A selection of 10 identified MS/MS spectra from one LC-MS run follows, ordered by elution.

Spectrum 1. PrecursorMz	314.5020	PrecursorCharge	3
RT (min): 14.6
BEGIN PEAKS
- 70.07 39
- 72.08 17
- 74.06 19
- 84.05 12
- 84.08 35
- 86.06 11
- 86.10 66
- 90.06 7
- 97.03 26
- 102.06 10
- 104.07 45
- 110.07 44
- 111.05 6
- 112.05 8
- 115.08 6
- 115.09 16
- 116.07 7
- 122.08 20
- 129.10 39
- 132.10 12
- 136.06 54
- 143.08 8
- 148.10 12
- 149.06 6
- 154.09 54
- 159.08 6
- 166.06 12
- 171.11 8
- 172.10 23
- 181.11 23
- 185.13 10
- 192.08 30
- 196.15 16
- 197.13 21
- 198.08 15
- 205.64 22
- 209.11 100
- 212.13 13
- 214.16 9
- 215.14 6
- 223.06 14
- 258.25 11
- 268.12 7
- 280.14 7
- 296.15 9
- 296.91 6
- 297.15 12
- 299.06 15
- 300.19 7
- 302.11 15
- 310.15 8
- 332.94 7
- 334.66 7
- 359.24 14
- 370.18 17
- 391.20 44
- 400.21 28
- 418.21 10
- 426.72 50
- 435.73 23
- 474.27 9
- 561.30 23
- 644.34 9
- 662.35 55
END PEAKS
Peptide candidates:
1. AAHTSDRAL 99%
Molecular formula: C38H64N14O14 | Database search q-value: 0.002 | Measured neutral mass: 940.484 Da
Annotated peaks:
* 132.10 = y1
* 359.24 = y3
* 474.27 = y4
* 561.30 = y5
* 662.35 = y6
* 400.21 = y7(2+)
* 435.73 = y8(2+)
* 143.08 = b2
* 280.14 = b3
* 370.18 = b7(2+)
* 185.13 = y2-18
* 644.34 = y6-18
* 391.20 = y7-18(2+)
* 426.72 = y8-18(2+)
* 115.09 = a2
* 310.15 = internal AHT
* 74.06 = imm. T
* 86.10 = imm. L/I
* 110.07 = imm. H

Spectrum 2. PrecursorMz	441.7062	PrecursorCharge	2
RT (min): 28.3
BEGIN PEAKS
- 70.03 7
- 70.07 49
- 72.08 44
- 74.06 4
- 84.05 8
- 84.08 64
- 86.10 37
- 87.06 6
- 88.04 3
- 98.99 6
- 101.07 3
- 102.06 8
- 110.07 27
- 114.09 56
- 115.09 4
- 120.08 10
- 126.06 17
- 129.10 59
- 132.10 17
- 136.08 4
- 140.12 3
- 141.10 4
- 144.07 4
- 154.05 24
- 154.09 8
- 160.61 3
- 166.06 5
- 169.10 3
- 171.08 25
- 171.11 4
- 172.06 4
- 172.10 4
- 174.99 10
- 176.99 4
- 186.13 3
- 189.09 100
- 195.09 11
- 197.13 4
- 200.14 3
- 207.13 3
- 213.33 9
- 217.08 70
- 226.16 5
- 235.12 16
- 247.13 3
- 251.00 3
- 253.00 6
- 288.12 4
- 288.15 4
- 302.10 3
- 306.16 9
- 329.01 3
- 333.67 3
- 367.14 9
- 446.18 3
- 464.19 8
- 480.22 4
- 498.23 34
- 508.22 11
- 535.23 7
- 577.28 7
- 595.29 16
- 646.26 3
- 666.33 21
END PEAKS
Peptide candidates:
1. SEAPHGGDL 99%
Molecular formula: C36H55N11O15 | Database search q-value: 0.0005 | Measured neutral mass: 881.398 Da
Annotated peaks:
* 132.10 = y1
* 247.13 = y2
* 498.23 = y5
* 595.29 = y6
* 666.33 = y7
* 333.67 = y7(2+)
* 217.08 = b2
* 288.12 = b3
* 114.09 = y1-18
* 480.22 = y5-18
* 577.28 = y6-18
* 189.09 = a2
* 141.10 = internal AP-28
* 169.10 = internal AP
* 195.09 = internal HG
* 207.13 = internal PH-28
* 235.12 = internal PH
* 306.16 = internal APH
* 367.14 = internal HGGD
* 464.19 = internal PHGGD
* 70.07 = imm. P
* 84.05 = imm. E-18
* 86.10 = imm. L/I
* 88.04 = imm. D
* 102.06 = imm. E
* 110.07 = imm. H

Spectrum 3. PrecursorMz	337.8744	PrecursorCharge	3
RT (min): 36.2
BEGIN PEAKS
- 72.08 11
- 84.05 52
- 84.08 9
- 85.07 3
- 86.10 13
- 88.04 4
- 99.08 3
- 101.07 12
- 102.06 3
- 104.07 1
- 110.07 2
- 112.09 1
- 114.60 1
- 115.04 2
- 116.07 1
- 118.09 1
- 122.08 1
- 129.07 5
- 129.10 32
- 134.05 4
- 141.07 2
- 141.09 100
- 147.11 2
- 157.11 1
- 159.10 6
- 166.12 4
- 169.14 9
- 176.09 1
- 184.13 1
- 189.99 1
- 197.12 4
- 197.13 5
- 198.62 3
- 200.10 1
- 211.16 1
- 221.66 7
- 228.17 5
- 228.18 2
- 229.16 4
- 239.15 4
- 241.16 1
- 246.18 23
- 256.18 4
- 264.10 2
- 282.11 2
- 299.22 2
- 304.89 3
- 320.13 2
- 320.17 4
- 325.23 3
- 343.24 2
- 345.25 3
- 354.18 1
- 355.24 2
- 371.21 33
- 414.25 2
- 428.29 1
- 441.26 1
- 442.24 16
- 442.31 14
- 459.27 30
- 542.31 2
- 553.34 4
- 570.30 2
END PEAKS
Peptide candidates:
1. RVDAQPVKV 99%
Molecular formula: C44H78N14O13 | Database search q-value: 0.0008 | Measured neutral mass: 1010.601 Da
Annotated peaks:
* 118.09 = y1
* 246.18 = y2
* 345.25 = y3
* 442.31 = y4
* 221.66 = y4(2+)
* 256.18 = b2
* 371.21 = b3
* 442.24 = b4
* 570.30 = b5
* 228.17 = y2-18
* 229.16 = y2-17
* 553.34 = y5-17
* 239.15 = b2-17
* 354.18 = b3-17
* 228.18 = a2
* 414.25 = a4
* 542.31 = a5
* 325.23 = internal PVK
* 72.08 = imm. V
* 84.05 = imm. Q-17
* 84.08 = imm. K-17
* 88.04 = imm. D
* 101.07 = imm. Q
* 112.09 = imm. R-17

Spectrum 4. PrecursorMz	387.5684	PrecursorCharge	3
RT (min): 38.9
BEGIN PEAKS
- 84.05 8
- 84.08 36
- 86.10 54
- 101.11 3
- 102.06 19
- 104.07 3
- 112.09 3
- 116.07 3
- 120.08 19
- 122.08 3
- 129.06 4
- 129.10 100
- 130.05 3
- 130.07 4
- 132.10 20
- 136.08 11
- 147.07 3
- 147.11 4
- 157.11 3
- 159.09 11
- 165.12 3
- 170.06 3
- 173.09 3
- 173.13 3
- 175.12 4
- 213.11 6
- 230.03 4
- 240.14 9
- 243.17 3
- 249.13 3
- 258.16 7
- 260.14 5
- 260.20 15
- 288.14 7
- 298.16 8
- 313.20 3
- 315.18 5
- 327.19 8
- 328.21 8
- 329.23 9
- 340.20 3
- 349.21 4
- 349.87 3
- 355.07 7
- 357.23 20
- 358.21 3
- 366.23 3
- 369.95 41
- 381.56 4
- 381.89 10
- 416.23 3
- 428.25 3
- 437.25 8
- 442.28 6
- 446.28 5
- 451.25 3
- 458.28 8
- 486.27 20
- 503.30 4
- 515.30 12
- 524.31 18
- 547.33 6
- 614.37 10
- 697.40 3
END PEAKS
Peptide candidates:
1. RTVEKTWKL 99%
Molecular formula: C53H89N15O14 | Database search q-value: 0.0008 | Measured neutral mass: 1159.683 Da
Annotated peaks:
* 132.10 = y1
* 260.20 = y2
* 446.28 = y3
* 547.33 = y4
* 258.16 = b2
* 357.23 = b3
* 486.27 = b4
* 614.37 = b5
* 358.21 = b6(2+)
* 451.25 = b7(2+)
* 515.30 = b8(2+)
* 243.17 = y2-17
* 340.20 = b3-17
* 697.40 = b6-18
* 349.21 = b6-18(2+)
* 329.23 = a3
* 458.28 = a4
* 381.56 = prec-18(3+)
* 381.89 = prec-17(3+)
* 416.23 = internal KTW
* 84.05 = imm. E-18
* 84.08 = imm. K-17
* 86.10 = imm. L/I
* 101.11 = imm. K
* 102.06 = imm. E
* 112.09 = imm. R-17
* 159.09 = imm. W

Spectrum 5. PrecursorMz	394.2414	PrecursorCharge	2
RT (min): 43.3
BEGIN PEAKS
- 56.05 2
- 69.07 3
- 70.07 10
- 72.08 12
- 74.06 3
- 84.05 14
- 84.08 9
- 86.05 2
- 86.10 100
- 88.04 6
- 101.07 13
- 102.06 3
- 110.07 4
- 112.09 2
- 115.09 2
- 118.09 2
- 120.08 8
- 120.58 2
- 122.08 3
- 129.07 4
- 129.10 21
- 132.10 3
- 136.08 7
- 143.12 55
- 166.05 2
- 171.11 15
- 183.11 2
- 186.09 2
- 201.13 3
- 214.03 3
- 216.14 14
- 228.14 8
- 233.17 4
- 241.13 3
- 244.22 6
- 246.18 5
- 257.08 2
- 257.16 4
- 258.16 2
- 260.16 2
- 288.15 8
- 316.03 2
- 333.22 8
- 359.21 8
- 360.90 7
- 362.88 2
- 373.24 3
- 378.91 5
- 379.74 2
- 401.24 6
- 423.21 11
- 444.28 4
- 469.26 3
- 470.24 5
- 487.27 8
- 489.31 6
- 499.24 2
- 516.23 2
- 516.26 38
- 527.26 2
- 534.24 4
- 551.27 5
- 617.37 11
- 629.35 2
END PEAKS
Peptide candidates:
1. GLGAGVSKV 99%
Molecular formula: C34H62N10O11 | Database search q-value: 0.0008 | Measured neutral mass: 786.468 Da
Annotated peaks:
* 118.09 = y1
* 246.18 = y2
* 333.22 = y3
* 489.31 = y5
* 617.37 = y7
* 171.11 = b2
* 228.14 = b3
* 143.12 = a2
* 101.07 = internal GA-28
* 129.07 = internal GA
* 186.09 = internal GAG
* 216.14 = internal SK
* 72.08 = imm. V
* 84.08 = imm. K-17
* 86.10 = imm. L/I

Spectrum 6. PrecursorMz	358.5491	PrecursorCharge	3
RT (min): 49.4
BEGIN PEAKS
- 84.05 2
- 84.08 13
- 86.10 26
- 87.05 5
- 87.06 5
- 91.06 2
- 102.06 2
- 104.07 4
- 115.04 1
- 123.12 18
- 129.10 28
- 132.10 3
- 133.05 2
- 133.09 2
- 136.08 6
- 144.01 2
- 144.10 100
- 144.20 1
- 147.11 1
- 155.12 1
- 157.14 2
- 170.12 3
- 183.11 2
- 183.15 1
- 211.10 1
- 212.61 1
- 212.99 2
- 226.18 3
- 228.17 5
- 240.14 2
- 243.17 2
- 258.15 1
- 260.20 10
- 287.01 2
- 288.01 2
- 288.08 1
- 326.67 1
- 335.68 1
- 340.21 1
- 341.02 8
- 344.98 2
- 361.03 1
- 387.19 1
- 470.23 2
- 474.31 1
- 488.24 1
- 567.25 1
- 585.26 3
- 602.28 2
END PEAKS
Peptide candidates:
1. KEETNIVKL 99%
Molecular formula: C47H84N12O16 | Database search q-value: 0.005 | Measured neutral mass: 1072.625 Da
Annotated peaks:
* 132.10 = y1
* 260.20 = y2
* 258.15 = b2
* 387.19 = b3
* 488.24 = b4
* 602.28 = b5
* 243.17 = y2-17
* 240.14 = b2-18
* 470.23 = b4-18
* 585.26 = b5-17
* 84.05 = imm. E-18
* 84.08 = imm. K-17
* 86.10 = imm. L/I
* 87.06 = imm. N
* 102.06 = imm. E

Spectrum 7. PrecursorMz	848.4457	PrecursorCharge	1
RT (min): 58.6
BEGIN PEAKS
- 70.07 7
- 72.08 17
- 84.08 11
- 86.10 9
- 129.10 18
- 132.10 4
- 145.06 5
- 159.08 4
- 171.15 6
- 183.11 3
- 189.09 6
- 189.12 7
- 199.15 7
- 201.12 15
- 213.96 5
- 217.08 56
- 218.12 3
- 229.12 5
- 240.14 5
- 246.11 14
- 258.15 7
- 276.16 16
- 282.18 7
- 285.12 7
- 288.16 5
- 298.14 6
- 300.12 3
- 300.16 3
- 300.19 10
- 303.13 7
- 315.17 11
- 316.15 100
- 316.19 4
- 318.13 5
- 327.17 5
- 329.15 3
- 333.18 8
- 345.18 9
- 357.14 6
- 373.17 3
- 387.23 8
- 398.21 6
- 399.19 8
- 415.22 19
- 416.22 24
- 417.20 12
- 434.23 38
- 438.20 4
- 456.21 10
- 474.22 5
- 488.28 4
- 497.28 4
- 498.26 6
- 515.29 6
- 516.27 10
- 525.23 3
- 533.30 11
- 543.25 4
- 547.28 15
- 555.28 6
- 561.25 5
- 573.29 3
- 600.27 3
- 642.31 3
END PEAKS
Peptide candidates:
1. SEVVTGSGL 99%
Molecular formula: C35H61N9O15 | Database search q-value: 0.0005 | Measured neutral mass: 847.438 Da
Annotated peaks:
* 132.10 = y1
* 189.12 = y2
* 276.16 = y3
* 333.18 = y4
* 434.23 = y5
* 533.30 = y6
* 217.08 = b2
* 316.15 = b3
* 415.22 = b4
* 516.27 = b5
* 573.29 = b6
* 258.15 = y3-18
* 315.17 = y4-18
* 416.22 = y5-18
* 515.29 = y6-18
* 498.26 = b5-18
* 555.28 = b6-18
* 642.31 = b7-18
* 189.09 = a2
* 288.16 = a3
* 387.23 = a4
* 488.28 = a5
* 145.06 = internal GS
* 159.08 = internal TG
* 171.15 = internal VV-28
* 183.11 = internal VT-18
* 199.15 = internal VV
* 201.12 = internal VT
* 229.12 = internal EV
* 246.11 = internal TGS
* 282.18 = internal VVT-18
* 300.19 = internal VVT
* 303.13 = internal TGSG
* 345.18 = internal VTGS
* 72.08 = imm. V
* 86.10 = imm. L/I

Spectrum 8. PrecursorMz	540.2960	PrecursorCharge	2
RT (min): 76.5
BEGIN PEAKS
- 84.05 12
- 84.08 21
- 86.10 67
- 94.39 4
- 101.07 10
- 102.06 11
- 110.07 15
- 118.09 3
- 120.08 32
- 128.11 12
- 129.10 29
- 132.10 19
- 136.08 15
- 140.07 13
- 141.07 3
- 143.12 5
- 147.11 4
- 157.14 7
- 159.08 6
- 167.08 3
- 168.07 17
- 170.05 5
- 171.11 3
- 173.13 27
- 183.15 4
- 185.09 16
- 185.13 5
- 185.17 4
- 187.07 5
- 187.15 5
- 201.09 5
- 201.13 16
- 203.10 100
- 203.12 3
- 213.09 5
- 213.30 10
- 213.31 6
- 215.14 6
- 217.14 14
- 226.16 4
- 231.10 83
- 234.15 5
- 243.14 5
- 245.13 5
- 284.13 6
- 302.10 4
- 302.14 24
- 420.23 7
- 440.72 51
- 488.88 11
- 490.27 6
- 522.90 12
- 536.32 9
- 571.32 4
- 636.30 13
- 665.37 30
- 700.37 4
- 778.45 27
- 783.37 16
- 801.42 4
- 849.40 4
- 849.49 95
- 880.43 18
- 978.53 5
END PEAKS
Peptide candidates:
1. TEALERTFL 99%
Molecular formula: C48H78N12O16 | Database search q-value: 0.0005 | Measured neutral mass: 1078.577 Da
Annotated peaks:
* 132.10 = y1
* 536.32 = y4
* 665.37 = y5
* 778.45 = y6
* 849.49 = y7
* 978.53 = y8
* 231.10 = b2
* 302.14 = b3
* 700.37 = b6
* 801.42 = b7
* 213.09 = b2-18
* 284.13 = b3-18
* 203.10 = a2
* 157.14 = internal AL-28
* 185.13 = internal AL
* 201.09 = internal EA
* 215.14 = internal LE-28
* 243.14 = internal LE
* 84.05 = imm. E-18
* 86.10 = imm. L/I
* 102.06 = imm. E
* 120.08 = imm. F

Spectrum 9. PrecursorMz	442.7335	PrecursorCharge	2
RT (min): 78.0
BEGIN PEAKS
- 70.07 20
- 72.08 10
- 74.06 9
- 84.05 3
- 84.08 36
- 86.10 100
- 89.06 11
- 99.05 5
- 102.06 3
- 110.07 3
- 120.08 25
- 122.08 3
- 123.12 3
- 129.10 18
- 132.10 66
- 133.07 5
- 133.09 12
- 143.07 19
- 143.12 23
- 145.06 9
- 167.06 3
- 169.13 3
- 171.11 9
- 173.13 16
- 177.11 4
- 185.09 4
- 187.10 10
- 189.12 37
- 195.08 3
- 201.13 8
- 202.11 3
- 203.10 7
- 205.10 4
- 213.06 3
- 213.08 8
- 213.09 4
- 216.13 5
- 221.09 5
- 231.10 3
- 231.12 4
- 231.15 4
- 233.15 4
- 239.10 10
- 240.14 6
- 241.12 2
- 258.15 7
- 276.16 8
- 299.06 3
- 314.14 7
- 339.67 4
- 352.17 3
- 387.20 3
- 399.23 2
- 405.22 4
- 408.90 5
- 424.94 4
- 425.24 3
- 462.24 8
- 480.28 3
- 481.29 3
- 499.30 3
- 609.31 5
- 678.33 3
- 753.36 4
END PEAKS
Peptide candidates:
1. KEFGFSGL 99%
Molecular formula: C42H61N9O12 | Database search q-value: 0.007 | Measured neutral mass: 883.452 Da
Annotated peaks:
* 132.10 = y1
* 189.12 = y2
* 276.16 = y3
* 258.15 = b2
* 405.22 = b3
* 462.24 = b4
* 609.31 = b5
* 753.36 = b7
* 171.11 = y2-18
* 240.14 = b2-18
* 241.12 = b2-17
* 387.20 = b3-18
* 678.33 = b6-18
* 339.67 = b6-18(2+)
* 145.06 = internal SG
* 205.10 = internal FG
* 352.17 = internal FGF
* 84.05 = imm. E-18
* 84.08 = imm. K-17
* 86.10 = imm. L/I
* 102.06 = imm. E
* 120.08 = imm. F

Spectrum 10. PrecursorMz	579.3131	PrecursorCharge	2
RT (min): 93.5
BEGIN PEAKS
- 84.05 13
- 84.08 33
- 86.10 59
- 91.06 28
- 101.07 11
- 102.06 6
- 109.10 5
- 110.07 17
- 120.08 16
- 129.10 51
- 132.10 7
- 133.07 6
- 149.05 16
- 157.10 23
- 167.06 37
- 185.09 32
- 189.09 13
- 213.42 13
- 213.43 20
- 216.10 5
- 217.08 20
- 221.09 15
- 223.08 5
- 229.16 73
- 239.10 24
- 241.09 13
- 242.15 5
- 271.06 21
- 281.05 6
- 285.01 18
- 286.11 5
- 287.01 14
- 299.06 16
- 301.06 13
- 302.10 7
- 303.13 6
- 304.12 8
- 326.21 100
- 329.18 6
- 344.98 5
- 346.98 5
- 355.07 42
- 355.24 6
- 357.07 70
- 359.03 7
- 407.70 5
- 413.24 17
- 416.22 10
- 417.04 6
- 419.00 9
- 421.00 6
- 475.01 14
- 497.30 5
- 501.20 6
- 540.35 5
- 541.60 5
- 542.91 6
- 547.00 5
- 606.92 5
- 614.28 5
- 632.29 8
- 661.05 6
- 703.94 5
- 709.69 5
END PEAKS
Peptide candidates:
1. SESSQLISPPL 99%
Molecular formula: C50H84N12O19 | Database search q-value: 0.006 | Measured neutral mass: 1156.612 Da
Annotated peaks:
* 132.10 = y1
* 229.16 = y2
* 326.21 = y3
* 413.24 = y4
* 217.08 = b2
* 304.12 = b3
* 632.29 = b6
* 286.11 = b3-18
* 501.20 = b5-18
* 614.28 = b6-18
* 189.09 = a2
* 303.13 = internal SSQ
* 329.18 = internal SQL
* 355.24 = internal QLI
* 416.22 = internal SSQL
* 84.05 = imm. E-18
* 86.10 = imm. L/I
* 101.07 = imm. Q
* 102.06 = imm. E

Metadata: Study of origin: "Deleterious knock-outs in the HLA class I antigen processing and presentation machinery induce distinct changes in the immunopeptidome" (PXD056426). The sample was obtained from Homo sapiens. Conditions of this sample: strain: HAP1; material: cultured cells; extract: HLA class I immunopeptides (W6/32 immunoprecipitation). Peptides analyzed as is, no protease digest. MS/MS on Q Exactive HF, fragmentation by HCD.